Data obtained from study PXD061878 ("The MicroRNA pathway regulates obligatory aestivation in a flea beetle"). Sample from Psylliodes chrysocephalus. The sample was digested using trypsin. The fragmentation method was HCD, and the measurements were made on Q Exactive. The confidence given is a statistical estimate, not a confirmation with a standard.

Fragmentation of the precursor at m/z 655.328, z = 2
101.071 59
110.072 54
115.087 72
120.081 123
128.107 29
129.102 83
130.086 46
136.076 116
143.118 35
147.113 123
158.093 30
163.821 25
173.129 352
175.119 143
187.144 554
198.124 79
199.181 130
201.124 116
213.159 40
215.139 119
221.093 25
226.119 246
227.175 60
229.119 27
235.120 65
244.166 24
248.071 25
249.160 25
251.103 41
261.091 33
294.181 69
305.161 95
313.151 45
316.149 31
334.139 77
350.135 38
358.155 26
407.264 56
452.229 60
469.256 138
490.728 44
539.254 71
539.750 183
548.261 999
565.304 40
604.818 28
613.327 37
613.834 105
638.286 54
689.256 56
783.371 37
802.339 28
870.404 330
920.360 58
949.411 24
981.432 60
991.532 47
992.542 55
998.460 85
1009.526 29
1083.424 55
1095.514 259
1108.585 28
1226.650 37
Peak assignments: 147.113 [y1 +K], 294.181 [y2 +F], 407.264 [y3 +L], 783.371 [y6 +TC(cam)D], 870.404 [y7 +S], 998.460 [y8 +Q], 1095.514 [y9 +P], 548.261 [y9²⁺], 215.139 [b2 +TI], 129.102 [y1-H2O], 130.086 [y1-NH3], 981.432 [y8-NH3], 490.728 [y8-H2O²⁺], 539.254 [y9-H2O²⁺], 539.750 [y9-NH3²⁺], 187.144 [a2], 198.124 [int PQ-CO], 201.124 [int DL-CO], 226.119 [int PQ], 229.119 [int DL], 313.151 [int PQS], 689.256 [int PQSTC(cam)D], 101.071 [Imm-Q], 120.081 [Imm-F]
Sequences that fit:
  TIPQSTC(cam)DLFK [very high]
Chemical formula: C57H92N14O19S; Monoisotopic mass: 1308.6384 Da; Share of listed intensity explained: 62%; Cleavages seen: 7 of 10; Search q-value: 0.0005; Protein: Glycoside hydrolase family protein 48 (PSYICH_LOCUS4914, A0A9P0CRY6); Species: Psylliodes chrysocephalus; Residues the ladder does not order: T1-I2, T6-D8